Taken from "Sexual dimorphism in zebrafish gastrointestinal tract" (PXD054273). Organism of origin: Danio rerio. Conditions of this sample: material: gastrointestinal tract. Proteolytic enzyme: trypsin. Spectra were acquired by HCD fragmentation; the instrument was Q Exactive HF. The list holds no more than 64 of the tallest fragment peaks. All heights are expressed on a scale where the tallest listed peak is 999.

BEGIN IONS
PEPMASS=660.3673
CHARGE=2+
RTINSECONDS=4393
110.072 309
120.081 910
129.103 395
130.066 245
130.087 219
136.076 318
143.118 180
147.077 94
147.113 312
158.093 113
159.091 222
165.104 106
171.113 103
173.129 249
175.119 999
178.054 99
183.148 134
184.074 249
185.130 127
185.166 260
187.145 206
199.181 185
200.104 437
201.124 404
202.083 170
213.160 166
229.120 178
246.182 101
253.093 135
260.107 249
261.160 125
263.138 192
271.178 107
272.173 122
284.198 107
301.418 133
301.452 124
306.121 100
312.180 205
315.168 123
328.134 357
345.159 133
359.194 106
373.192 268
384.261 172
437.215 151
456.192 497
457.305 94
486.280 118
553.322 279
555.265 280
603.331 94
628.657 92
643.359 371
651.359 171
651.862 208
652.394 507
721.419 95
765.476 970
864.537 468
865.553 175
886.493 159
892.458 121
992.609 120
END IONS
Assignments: 110.072 (imm H), 158.093 (y(1)-17), 175.119 (y(1)), 312.180 (y(2)), 328.134 (b(3)), 456.192 (b(4)), 553.322 (y(4)), 555.265 (b(5)), 651.359 (precursor-18^2+), 651.862 (precursor-17^2+), 652.394 (y(5)), 765.476 (y(6)), 864.537 (y(7)), 992.609 (y(8))
Putative IDs:
1) C(pyrocam)IAQVLVQLHR (confidence 70%)
Measured neutral mass: 1318.720 Da